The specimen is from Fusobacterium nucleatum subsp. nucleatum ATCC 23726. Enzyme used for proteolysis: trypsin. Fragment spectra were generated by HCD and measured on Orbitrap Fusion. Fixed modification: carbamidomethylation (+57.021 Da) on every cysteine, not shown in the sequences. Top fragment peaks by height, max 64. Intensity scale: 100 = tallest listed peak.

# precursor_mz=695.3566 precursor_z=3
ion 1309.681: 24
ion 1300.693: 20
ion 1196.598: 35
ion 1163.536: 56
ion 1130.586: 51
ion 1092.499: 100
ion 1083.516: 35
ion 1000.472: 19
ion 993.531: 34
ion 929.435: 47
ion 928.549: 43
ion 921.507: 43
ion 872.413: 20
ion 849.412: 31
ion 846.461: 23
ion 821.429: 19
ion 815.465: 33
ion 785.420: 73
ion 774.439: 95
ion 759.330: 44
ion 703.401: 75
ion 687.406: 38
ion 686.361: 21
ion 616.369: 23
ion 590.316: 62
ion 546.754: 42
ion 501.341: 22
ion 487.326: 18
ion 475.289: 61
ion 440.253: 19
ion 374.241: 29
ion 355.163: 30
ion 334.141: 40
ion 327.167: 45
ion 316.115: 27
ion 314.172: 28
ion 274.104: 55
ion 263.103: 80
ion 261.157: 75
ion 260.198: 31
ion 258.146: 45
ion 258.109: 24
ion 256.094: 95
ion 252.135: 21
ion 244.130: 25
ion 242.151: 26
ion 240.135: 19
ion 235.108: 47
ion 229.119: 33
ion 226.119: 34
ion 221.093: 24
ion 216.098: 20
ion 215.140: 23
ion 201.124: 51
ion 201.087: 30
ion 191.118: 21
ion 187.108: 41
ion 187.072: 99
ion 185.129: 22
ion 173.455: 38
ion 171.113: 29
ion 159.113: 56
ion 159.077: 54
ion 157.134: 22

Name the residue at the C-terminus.
Lysine, symbol K.

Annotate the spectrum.
187.072 [b2+], 256.094 [b3-H2O+], 261.157 [y2+], 785.420 [y14++], 274.104 [b3+], 159.077 [a2+], 1130.586 [y9+], 258.146 [internal SVA], 327.167 [internal PTAG], 993.531 [y8+], 355.163 [b4-H2O+], 374.241 [y3+], 242.151 [internal VAA], 244.130 [y2-NH3+], 616.369 [y5+], 846.461 [y7+], 1300.693 [y11+], 240.135 [internal AAP], 440.253 [internal PTAGL], 487.326 [y4+]

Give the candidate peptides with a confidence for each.
GESVAAPTAGLHFTEELLNK (90%)

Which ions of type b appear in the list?
b2 and b3.